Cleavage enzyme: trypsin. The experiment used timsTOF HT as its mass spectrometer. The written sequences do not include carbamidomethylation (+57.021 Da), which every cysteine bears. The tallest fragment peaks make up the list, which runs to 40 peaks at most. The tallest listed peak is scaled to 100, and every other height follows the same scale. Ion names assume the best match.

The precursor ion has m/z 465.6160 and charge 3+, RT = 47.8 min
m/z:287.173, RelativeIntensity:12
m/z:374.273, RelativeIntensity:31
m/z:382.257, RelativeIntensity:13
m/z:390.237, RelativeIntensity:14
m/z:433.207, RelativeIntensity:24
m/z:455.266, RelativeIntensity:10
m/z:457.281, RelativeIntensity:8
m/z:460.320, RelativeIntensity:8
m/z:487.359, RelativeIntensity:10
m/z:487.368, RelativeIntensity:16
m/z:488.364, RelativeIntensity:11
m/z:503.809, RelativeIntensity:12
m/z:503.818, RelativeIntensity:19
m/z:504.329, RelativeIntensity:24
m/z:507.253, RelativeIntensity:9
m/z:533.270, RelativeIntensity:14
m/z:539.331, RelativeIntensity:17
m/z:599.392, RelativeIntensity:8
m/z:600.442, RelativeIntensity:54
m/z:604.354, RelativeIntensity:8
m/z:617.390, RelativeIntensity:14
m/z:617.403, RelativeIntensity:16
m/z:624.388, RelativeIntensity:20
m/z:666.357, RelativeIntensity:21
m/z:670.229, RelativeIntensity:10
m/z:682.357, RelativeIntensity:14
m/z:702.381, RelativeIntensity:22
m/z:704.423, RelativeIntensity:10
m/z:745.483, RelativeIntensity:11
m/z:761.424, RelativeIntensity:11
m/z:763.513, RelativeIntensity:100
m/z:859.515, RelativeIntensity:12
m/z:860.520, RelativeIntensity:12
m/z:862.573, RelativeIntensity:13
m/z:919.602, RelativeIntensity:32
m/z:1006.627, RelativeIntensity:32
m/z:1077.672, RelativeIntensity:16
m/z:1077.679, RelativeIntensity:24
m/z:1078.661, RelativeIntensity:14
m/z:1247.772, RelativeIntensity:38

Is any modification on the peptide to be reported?
No, none to report.

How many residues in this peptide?
Residue count: 13.

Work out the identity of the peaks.
763.513 y6, 600.442 y5, 1247.772 y12, 1006.627 y9, 919.602 y8, 374.273 y3, 624.388 y12++, 503.818 y9++, 539.331 y10++, 1077.672 y10, 533.270 b6, 390.237 int(YLL), 382.257 y6++, 862.573 y7, 487.359 y4

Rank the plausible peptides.
FGIASGVYLLKVK - 0.99

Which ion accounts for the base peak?
m/z 763.513 is y6: the last 6 residues (YLLKVK), charge 1+.

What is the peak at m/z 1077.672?
The m/z 1077.672 peak is y10, meaning the last 10 residues (ASGVYLLKVK), charge 1+.

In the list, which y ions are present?
y3, y4, y5, y6, y7, y8, y9, y10 and y12.